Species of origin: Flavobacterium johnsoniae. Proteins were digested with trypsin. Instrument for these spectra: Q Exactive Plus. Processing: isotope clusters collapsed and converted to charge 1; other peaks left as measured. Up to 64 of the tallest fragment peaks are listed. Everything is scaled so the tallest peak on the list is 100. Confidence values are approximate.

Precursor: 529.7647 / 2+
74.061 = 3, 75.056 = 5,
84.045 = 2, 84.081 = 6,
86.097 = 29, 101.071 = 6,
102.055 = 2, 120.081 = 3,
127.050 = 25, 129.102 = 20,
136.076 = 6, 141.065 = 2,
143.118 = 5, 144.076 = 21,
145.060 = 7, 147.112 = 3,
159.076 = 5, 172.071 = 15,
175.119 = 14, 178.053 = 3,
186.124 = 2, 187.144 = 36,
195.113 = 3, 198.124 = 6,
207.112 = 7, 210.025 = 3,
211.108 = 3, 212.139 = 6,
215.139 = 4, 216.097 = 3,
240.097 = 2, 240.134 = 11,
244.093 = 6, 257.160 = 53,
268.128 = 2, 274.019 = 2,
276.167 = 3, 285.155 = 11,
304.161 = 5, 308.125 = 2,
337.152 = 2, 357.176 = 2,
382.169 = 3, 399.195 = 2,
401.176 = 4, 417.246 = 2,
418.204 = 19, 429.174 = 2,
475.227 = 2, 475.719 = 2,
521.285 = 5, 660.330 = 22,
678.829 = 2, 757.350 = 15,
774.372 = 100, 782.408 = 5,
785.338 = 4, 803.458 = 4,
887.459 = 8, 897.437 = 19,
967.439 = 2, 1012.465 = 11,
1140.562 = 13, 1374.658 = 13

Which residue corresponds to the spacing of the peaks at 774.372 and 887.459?
Taking the difference yields 113.087, in agreement with leucine or isoleucine (L/I), residue mass 113.084.

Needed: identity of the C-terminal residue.
R, that is, arginine.

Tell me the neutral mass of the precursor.
Multiplying (m/z − 1.00728) by 2 gives a neutral mass of 1057.515 Da.

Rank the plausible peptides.
[Carbamidomethyl]-NLNEINER (confidence 85%)

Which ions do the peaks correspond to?
774.372 = y6, 257.160 = a2, 86.097 = imm. L/I, 660.330 = y5, 144.076 = a1, 418.204 = y3, 757.350 = y6-NH3, 172.071 = b1, 175.119 = y1, 285.155 = b2, 887.459 = y7, 244.093 = int. NE, 304.161 = y2, 401.176 = y3-NH3, 382.169 = b3-NH3, 216.097 = int. NE-CO, 84.045 = imm. E-H2O, 268.128 = b2-NH3, 102.055 = imm. E, 357.176 = int. LNE, 399.195 = b3